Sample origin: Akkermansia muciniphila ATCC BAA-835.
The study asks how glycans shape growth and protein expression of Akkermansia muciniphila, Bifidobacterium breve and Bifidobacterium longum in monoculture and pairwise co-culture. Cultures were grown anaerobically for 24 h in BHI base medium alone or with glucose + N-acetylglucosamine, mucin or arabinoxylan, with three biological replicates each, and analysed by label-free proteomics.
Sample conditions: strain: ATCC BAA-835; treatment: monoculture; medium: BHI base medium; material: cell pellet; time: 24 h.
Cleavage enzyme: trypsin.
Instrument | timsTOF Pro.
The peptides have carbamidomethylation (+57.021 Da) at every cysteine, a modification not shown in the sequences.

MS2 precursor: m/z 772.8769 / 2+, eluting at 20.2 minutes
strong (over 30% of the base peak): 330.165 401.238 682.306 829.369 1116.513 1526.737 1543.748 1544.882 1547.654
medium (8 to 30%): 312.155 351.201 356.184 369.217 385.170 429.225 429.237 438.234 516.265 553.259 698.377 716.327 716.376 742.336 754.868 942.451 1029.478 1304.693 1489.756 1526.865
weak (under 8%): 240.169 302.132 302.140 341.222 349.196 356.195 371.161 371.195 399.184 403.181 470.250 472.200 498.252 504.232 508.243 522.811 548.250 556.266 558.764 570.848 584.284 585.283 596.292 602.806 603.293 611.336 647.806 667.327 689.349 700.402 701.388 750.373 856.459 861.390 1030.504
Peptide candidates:
* LTDVSSIFEN(+0.98)SGFK 99%
PTMs: deamidation on N10
Chemical formula: C69H105N15O25
Error: -0.9 ppm
Share of listed intensity explained: 43%
Backbone bonds with an ion: 10 of 13
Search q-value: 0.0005
Protein match: Aspartate--tRNA(Asp/Asn) ligase (aspS, B2UKU7)
Residues: 302-315
Protein's organism: Akkermansia muciniphila
Order taken from the database: T2-D3, G12-K14
Fragment annotation: 302.13 is int. DVS; 312.16 is b3-H2O; 330.17 is b3; 351.20 is y3; 401.24 is a4; 403.18 is int. TDVS; 429.24 is b4; 438.23 is y4; 498.25 is b5-H2O; 516.27 is b5; 553.26 is y5; 558.76 is y10++; 585.28 is b6-H2O; 603.29 is b6; 682.31 is y6; 698.38 is b7-H2O; 716.33 is y13++; 716.38 is b7; 829.37 is y7; 942.45 is y8; 1029.48 is y9; 1116.51 is y10